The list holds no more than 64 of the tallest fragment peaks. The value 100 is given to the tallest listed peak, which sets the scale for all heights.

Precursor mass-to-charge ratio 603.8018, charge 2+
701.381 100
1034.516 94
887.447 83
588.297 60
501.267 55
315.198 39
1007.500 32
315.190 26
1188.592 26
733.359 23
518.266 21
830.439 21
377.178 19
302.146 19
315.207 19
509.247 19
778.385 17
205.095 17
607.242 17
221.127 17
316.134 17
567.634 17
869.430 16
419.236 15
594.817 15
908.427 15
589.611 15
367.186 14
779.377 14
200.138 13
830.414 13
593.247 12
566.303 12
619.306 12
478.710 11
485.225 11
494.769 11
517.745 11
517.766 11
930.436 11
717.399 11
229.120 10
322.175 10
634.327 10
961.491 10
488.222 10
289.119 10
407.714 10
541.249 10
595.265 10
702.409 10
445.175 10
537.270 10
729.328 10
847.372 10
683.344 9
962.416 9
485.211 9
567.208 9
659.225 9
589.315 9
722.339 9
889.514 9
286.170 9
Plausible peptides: {"ATFGELSGEPAK": "99%"}
Molecular formula: C53H83N13O19
Monoisotopic mass: 1205.5928 Da
Precursor mass error: -3.1 ppm
Share of listed intensity explained: 46%
Bonds covered: 7 of 11
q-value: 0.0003
From protein: Uncharacterized protein (CCNA_03901, A0A0H3ICZ4)
Observed mass: 1205.589 Da
Fragment assignments:
701.381 100 y7
1034.516 94 y10
887.447 83 y9
588.297 60 y6
501.267 55 y5
315.198 39 ?
1007.500 32 ?
315.190 26 ?
1188.592 26 ?
733.359 23 ?
518.266 21 ?
830.439 21 ?
377.178 19 b4
302.146 19 b3-H2O
315.207 19 y3
509.247 19 y10-NH3++
778.385 17 ?
205.095 17 FG internal
607.242 17 ?
221.127 17 ?
316.134 17 ?
567.634 17 ?
869.430 16 y9-H2O
419.236 15 ?
594.817 15 ?
908.427 15 ?
589.611 15 ?
367.186 14 ?
779.377 14 ?
200.138 13 y2-H2O
830.414 13 y8
593.247 12 ?
566.303 12 ?
619.306 12 b6
478.710 11 ?
485.225 11 ?
494.769 11 ?
517.745 11 ?
517.766 11 y10++
930.436 11 ?
717.399 11 ?
229.120 10 ?
322.175 10 ?
634.327 10 ?
961.491 10 ?
488.222 10 b5-H2O
289.119 10 ?
407.714 10 ?
541.249 10 ?
595.265 10 ?
702.409 10 ?
445.175 10 ?
537.270 10 ?
729.328 10 ?
847.372 10 ?
683.344 9 ?
962.416 9 ?
485.211 9 ?
567.208 9 ?
659.225 9 ?
589.315 9 ?
722.339 9 ?
889.514 9 ?
286.170 9 ?

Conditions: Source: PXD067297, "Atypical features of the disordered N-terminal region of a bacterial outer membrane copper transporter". The sample comes from Caulobacter vibrioides NA1000. The sample: strain: NA1000; medium: PYE. Proteins were subjected to digestion with trypsin. The instrument used was timsTOF Pro.